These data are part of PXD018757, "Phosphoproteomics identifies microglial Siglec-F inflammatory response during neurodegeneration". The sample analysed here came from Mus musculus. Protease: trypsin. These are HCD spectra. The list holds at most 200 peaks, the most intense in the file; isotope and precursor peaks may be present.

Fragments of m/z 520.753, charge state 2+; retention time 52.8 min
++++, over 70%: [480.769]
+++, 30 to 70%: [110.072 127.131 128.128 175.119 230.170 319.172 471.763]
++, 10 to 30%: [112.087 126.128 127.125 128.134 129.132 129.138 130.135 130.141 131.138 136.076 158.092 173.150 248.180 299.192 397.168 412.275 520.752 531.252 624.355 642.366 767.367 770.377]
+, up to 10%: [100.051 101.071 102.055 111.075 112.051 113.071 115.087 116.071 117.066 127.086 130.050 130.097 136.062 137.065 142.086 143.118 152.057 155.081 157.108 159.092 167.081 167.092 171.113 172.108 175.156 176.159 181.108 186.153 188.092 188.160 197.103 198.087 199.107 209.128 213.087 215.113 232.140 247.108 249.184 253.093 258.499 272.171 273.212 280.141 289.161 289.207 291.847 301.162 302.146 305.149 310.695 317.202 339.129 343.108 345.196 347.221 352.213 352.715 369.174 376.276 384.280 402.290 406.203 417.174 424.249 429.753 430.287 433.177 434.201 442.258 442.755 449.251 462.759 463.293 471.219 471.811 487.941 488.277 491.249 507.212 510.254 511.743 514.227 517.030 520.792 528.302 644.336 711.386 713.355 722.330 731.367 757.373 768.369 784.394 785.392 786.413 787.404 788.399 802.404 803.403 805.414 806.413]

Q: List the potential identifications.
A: [TMT6plex]-S[Phospho]LPDSGR
Certainty: very high

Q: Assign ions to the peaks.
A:
- imm. R-NH3, 112.087
- reporter, 126.128
- reporter, 127.125
- reporter, 127.131
- reporter, 128.128
- reporter, 128.134
- reporter, 129.132
- reporter, 129.138
- reporter, 130.135
- reporter, 130.141
- reporter, 131.138
- y1-H2O, 157.108
- y1-NH3, 158.092
- y1, 175.119
- y2-NH3, 215.113
- cleaved tag, 230.170
- y2, 232.140
- y3-H2O, 301.162
- y3-NH3, 302.146
- y3, 319.172
- a1, 369.174
- b1, 397.168
- b2-H3PO4, 412.275
- y4-NH3, 417.174
- y4, 434.201
- parent-H3PO4 2+, 471.763
- b2, 510.254
- parent-H2O 2+, 511.743
- y5-NH3, 514.227
- parent 2+, 520.752
- y5, 531.252
- b4-H3PO4, 624.355
- y6, 644.336
- b5-H3PO4, 711.386
- b4, 722.330

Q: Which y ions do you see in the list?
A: y1, y2, y3, y4, y5 and y6.

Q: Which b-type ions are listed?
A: b1, b2 and b4.

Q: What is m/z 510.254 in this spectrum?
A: mz=510.254; ion=b2; description=the first 2 residues (SL), charge 1+